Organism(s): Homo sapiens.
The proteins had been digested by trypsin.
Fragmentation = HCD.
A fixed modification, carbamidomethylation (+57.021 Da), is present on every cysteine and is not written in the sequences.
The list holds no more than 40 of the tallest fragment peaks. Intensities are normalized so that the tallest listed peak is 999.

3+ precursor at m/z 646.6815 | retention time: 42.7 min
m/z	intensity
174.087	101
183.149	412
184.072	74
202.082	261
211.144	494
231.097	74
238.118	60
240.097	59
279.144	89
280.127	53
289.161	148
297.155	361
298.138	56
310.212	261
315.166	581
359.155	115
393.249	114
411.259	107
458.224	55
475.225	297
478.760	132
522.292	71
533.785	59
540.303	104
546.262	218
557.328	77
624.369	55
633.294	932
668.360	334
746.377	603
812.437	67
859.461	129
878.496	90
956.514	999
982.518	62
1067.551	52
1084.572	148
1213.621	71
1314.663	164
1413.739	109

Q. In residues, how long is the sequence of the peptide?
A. 18 residues long.

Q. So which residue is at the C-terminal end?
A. Arginine, R.

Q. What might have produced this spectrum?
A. NSIPIVTEQPLISAGENR
Confidence: almost certain, 99%

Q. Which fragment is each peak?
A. 174.087 -> a2, 183.149 -> int(IP-CO), 184.072 -> b2-H2O, 202.082 -> b2, 211.144 -> int(IP), 231.097 -> int(TE), 238.118 -> y4^2, 289.161 -> y2, 297.155 -> b3-H2O, 298.138 -> b3-NH3, 310.212 -> int(PIV), 315.166 -> b3, 359.155 -> int(TEQ), 411.259 -> int(SIPI), 458.224 -> int(VTEQ), 475.225 -> y4, 478.760 -> y9^2, 533.785 -> y10-H2O^2, 540.303 -> int(PIVTE), 546.262 -> y5, 624.369 -> b6, 633.294 -> y6, 668.360 -> int(PIVTEQ), 746.377 -> y7, 812.437 -> y15^2, 859.461 -> y8, 956.514 -> y9, 982.518 -> b9, 1067.551 -> y10-NH3, 1084.572 -> y10, 1213.621 -> y11, 1314.663 -> y12, 1413.739 -> y13

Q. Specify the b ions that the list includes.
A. b2, b3, b6 and b9.

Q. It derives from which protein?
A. Grainyhead-like protein 1 homolog (GRHL1, Q9NZI5), residues 94 to 111.

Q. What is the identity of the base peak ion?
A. The m/z 956.514 peak is y9, meaning the last 9 residues (PLISAGENR), charge 1+.

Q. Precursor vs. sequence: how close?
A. We calculate m/z 646.6812, so the error is +0.4 ppm.